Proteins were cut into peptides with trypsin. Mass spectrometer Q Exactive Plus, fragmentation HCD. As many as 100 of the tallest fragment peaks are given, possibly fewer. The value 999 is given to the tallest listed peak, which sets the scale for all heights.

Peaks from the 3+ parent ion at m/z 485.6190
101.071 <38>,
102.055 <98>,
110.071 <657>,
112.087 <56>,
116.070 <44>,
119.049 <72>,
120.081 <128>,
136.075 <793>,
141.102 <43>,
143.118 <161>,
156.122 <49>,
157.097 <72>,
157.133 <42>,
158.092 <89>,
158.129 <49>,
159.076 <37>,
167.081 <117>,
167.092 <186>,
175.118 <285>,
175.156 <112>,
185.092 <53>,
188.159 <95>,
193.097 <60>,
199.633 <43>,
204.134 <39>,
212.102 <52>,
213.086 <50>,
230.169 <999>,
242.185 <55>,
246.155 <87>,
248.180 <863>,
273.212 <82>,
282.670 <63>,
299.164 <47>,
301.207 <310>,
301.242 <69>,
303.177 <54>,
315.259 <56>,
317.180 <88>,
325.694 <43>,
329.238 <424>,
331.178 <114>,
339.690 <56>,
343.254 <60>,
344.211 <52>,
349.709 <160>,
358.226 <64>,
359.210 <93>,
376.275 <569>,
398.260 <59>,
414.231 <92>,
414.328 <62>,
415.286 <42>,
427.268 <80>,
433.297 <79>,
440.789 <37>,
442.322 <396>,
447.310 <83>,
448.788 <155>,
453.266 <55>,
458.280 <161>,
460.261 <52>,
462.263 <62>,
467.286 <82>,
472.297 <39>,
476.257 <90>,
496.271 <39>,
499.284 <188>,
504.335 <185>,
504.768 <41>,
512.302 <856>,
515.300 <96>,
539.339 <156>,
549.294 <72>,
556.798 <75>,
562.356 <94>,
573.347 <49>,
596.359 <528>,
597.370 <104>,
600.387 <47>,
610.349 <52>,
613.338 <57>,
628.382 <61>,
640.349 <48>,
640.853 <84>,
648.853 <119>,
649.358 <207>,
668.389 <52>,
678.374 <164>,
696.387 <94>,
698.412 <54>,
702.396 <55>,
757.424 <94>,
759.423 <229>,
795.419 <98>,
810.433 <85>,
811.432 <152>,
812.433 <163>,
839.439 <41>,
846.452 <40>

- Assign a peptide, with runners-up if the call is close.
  {"[TMT6plex]-LDGIEH[Carbamidomethyl]GAK[TMT6plex]": "90%"}

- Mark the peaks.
  376.28: y1 | 447.31: y2 | 504.34: y3 | 698.41: y4 | 349.71: y4^2 | 414.23: y5^2 | 499.28: y7^2 | 556.80: y8^2 | 343.25: b1 | 458.28: b2 | 515.30: b3 | 628.38: b4 | 757.42: b5 | 476.26: b6^2 | 504.77: b7^2 | 810.43: y5-NH3 | 462.26: y6-NH3^2 | 315.26: a1 | 600.39: a4 | 102.06: imm(E) | 110.07: imm(H) | 230.17: intact tag